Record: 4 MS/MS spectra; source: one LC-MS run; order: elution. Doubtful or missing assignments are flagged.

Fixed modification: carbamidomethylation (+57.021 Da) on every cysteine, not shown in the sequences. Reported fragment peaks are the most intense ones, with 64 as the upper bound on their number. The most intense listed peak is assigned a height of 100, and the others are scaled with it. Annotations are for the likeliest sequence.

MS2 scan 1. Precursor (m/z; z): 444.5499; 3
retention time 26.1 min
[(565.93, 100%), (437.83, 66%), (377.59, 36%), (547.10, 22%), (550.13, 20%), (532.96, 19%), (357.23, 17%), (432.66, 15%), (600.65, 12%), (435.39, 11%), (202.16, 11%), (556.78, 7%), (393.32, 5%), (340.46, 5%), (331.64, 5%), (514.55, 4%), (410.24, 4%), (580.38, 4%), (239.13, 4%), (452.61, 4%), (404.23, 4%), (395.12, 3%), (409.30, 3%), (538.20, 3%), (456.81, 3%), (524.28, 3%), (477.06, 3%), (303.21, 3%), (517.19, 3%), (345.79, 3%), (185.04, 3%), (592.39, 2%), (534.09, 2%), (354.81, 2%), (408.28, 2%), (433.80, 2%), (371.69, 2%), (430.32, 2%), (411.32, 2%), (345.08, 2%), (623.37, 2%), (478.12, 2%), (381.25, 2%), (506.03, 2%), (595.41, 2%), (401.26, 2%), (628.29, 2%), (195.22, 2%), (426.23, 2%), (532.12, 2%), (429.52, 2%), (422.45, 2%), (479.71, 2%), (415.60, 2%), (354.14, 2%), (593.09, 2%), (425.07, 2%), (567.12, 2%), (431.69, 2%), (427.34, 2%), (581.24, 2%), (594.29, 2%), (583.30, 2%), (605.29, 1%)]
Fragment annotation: none
Assignment: no confident match

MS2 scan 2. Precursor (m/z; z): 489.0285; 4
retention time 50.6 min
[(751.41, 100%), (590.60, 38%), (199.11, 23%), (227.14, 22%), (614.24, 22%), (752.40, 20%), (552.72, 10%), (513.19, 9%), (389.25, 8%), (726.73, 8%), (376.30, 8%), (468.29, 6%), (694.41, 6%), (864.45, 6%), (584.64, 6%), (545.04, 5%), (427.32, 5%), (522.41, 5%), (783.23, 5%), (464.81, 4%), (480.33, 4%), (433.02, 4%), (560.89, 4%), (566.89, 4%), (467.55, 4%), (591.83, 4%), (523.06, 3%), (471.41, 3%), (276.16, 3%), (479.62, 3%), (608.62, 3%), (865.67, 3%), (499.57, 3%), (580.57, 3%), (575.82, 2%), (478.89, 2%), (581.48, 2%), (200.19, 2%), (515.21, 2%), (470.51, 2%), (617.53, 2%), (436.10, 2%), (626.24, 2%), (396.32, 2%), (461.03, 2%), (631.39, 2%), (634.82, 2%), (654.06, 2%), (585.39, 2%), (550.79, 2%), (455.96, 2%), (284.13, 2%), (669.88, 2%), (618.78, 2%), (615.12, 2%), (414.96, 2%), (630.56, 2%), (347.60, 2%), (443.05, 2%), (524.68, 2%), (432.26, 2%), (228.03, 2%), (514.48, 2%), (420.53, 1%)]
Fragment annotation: none
Assignment: not identified

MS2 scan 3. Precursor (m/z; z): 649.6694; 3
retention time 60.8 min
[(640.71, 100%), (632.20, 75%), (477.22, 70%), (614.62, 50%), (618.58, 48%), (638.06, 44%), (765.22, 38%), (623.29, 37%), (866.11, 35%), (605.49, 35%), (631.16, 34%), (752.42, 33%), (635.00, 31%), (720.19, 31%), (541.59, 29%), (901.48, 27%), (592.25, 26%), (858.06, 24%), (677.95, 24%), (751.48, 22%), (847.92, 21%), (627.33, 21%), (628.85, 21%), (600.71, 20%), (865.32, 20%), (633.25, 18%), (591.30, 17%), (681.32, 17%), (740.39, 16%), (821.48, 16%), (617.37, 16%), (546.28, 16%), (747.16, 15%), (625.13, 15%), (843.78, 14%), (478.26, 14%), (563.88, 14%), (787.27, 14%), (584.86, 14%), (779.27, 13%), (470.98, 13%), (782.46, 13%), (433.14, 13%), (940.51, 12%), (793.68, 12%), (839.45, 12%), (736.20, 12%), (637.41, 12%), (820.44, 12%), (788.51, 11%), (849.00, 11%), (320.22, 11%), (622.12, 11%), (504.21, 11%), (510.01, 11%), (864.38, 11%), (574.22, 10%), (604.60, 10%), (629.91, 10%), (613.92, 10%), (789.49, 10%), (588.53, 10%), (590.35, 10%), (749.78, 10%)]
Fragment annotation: none
Assignment: unidentified

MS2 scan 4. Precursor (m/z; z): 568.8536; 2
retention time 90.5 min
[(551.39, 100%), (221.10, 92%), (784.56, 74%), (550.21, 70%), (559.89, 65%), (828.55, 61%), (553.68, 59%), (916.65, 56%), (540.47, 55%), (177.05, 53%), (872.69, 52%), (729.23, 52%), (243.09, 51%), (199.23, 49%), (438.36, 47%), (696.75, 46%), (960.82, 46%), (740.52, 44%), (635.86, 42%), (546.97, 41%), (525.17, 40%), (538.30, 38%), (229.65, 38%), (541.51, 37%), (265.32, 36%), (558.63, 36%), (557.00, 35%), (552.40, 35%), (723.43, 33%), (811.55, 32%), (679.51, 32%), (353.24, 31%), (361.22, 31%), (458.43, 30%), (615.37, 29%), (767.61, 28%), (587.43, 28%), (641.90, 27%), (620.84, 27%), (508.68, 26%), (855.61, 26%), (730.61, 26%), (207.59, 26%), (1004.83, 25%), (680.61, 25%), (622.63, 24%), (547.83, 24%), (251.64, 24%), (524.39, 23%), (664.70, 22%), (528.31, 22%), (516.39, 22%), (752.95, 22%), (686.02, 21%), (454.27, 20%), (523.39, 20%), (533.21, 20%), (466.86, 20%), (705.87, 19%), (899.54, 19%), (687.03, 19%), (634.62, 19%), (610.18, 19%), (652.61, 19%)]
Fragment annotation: none
Assignment: no reliable match

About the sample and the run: The sample under study is from Mus musculus. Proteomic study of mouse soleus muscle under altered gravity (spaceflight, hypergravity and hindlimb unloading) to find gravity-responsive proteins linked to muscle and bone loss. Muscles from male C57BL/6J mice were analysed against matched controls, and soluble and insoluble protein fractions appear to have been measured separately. Sample details: strain: C57BL/6J; material: soleus muscle; treatment: hypergravity. Protease used: trypsin. Spectrometer: LTQ Orbitrap Elite. Expect fragment mass errors of up to 0.5 m/z.